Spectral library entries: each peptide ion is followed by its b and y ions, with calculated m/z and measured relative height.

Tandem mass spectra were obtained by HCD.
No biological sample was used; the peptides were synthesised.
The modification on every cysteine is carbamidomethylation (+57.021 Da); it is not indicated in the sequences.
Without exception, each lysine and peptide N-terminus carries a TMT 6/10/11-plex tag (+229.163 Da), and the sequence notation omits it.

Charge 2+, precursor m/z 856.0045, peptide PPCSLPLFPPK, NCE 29
```text
327.223,1 = b1
376.276,16 = y1
473.328,7 = y2
570.381,100 = y3
584.306,3 = b3
671.338,6 = b4
717.450,10 = y4
784.422,33 = b5
927.586,23 = y6
994.559,10 = b7
1040.671,1 = y7
1127.703,1 = y8
1141.628,42 = b8
1384.786,3 = y10
```

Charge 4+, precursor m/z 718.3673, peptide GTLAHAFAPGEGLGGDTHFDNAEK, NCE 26
```text
355.213,39 = b5++
376.276,5 = y1
390.732,62 = b6++
464.266,56 = b7++
499.785,100 = b8++
505.318,4 = y2
545.280,2 = y7++
548.311,1 = b9++
572.361,12 = b4
576.355,3 = y3
576.822,2 = b10++
595.804,14 = y8++
624.969,26 = y16+++
640.325,6 = b18+++
641.343,6 = b11++
648.648,5 = y17+++
669.854,2 = b12++
681.828,2 = y10++
689.348,3 = b19+++
690.398,6 = y4
709.419,5 = b5
710.339,8 = y11++
726.396,3 = b13++
727.690,2 = b20+++
765.705,2 = b21+++
766.881,2 = y12++
767.036,2 = y20+++
780.457,2 = b6
789.384,2 = b22+++
795.391,10 = y13++
805.425,7 = y5
840.931,7 = b16++
859.913,2 = y14++
888.424,5 = y15++
891.455,2 = b17++
927.525,3 = b7
936.950,73 = y16++
952.494,5 = y6
972.468,12 = y17++
998.562,8 = b8
1046.003,7 = y18++
1081.521,2 = y19++
```

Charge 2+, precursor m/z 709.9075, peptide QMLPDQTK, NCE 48
```text
358.229,100 = b1
376.276,15 = y1
477.323,8 = y2
489.269,34 = b2
602.353,5 = b3
605.382,7 = y3
720.409,2 = y4
817.462,4 = y5
```

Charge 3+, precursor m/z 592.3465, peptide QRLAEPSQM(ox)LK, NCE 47
```text
245.184,2 = y2++
257.669,29 = b2++
314.211,7 = b3++
349.729,15 = b4++
358.229,21 = b1
376.276,100 = y1
414.250,50 = b5++
462.777,23 = b6++
489.360,59 = y2
506.293,19 = b7++
514.330,12 = b2
570.322,29 = b8++
627.414,5 = b3
636.395,3 = y3
698.451,9 = b4
827.494,27 = b5
1011.578,9 = b7
1139.637,6 = b8
```

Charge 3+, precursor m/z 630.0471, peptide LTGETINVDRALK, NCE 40
```text
343.254,59 = b1
358.753,100 = y4++
376.276,87 = y1
416.266,2 = y5++
444.302,23 = b2
465.800,6 = y6++
489.360,50 = y2
501.323,17 = b3
522.822,4 = y7++
560.397,64 = y3
579.364,6 = y8++
629.888,20 = y9++
664.872,16 = b10++
694.409,5 = y10++
716.498,15 = y4
722.920,18 = y11++
731.414,87 = b5
756.933,6 = b12++
773.444,53 = y12++
831.525,9 = y5
844.498,38 = b6
930.593,7 = y6
958.541,36 = b7
1044.636,11 = y7
1057.609,9 = b8
1157.720,6 = y8
1172.636,22 = b9
1258.768,6 = y9
1328.737,2 = b10
1444.832,6 = y11
1512.858,2 = b12
1545.880,5 = y12
```

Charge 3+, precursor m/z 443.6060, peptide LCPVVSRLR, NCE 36
```text
175.119,31 = y1
266.172,3 = y4++
288.203,8 = y2
315.706,3 = y5++
343.254,24 = b1
365.240,2 = y6++
413.767,15 = y7++
493.782,24 = y8++
503.285,100 = b2
521.307,11 = b7++
531.336,10 = y4
577.849,4 = b8++
600.338,3 = b3
630.405,14 = y5
699.406,16 = b4
729.473,3 = y6
798.474,4 = b5
826.526,13 = y7
885.507,1 = b6
986.556,2 = y8
```